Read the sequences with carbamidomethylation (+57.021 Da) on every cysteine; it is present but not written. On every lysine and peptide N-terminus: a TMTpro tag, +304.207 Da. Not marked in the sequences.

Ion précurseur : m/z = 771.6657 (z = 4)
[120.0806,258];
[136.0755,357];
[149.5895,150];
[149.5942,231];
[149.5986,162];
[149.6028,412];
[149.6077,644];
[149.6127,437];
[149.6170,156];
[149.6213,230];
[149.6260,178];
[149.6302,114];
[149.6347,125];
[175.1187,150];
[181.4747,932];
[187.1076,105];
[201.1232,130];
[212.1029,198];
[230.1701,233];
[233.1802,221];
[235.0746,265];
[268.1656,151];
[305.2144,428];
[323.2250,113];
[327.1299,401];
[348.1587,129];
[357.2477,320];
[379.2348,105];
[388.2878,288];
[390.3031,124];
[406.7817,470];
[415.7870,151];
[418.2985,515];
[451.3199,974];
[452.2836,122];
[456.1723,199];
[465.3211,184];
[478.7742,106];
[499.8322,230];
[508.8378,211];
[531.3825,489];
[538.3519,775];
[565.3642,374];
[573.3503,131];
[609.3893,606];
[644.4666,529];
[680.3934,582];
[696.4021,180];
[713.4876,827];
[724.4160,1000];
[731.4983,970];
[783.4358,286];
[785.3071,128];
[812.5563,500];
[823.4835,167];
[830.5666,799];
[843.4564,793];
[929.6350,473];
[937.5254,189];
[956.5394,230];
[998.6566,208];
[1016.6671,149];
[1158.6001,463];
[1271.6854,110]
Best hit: ILLSVVSM[Oxidation]LAEPNDESGANVDASK
Confidence: 99%
Modified residues: oxidation on M8 | Elemental formula: C120[13C]14H225N29[15N]4O46S | Calculated mass: 3082.6353 Da | Precursor mass error: -0.5 ppm | Matched intensity: 51% | Bonds covered: 13 of 23 | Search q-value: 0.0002 | Order taken from the database: M8-A18
Matched peaks: 724.4160 y4 | 451.3199 y1 | 731.4983 b4 | 713.4876 b4-H2O | 830.5666 b5 | 538.3519 y2 | 609.3893 y3 | 644.4666 b3 | 418.2985 b1 | 812.5563 b5-H2O | 531.3825 b2 | 929.6350 b6 | 305.2144 intact tag | 327.1299 int. PND | 235.0746 int. SM[Oxidation] | 998.6566 b7-H2O | 456.1723 int. EPND | 212.1029 int. PN | 937.5254 y6 | 823.4835 y5 | 1016.6671 b7 | 201.1232 int. LS | 348.1587 int. SM[Oxidation]L | 390.3031 a1 | 187.1076 int. SV

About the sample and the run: Species in the dataset: Homo sapiens and Mus musculus. Protein digestion was performed with trypsin. Spectra were acquired by HCD fragmentation; the instrument was Orbitrap Eclipse.